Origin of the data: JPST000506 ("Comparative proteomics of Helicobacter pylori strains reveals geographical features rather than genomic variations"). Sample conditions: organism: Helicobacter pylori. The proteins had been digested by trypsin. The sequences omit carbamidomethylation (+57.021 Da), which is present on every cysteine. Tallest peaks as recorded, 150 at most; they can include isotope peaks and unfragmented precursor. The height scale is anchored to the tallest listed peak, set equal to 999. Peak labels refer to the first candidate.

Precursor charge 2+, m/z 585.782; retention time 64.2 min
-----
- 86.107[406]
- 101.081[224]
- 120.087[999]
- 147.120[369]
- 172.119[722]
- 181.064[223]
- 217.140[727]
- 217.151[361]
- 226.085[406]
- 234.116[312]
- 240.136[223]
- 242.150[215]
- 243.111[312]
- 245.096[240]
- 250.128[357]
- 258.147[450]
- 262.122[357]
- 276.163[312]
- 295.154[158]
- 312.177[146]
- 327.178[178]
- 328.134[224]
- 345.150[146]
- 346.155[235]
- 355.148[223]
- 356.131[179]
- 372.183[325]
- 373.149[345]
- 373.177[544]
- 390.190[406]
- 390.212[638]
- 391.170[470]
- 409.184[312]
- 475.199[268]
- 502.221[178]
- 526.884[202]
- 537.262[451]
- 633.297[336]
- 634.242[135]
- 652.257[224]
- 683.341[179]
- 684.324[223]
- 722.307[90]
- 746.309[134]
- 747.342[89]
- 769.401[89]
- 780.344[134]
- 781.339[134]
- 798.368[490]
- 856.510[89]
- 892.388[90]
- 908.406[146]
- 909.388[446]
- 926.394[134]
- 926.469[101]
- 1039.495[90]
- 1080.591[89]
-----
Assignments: a2 at 217.14 | y2-18 at 258.15 | y2 at 276.16 | y3-18 at 372.18 | b3 at 373.18 | y3 at 390.19 | y6-17^2 at 391.17 | int NFF at 409.18 | y4 at 537.26 | y5 at 684.32 | y6-18 at 780.34 | b6 at 781.34 | y6 at 798.37 | y7-18 at 908.41 | y7-17 at 909.39 | y7 at 926.47 | y8 at 1039.50
Proposed peptide: MLQNFFNEK
Posterior probability: 0.99
Modifications: none | Chemical formula: C53H79N13O15S | Theoretical neutral mass: 1169.5539 Da | Bond coverage: 7 of 8 | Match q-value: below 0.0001 | Neutral mass: 1169.549 Da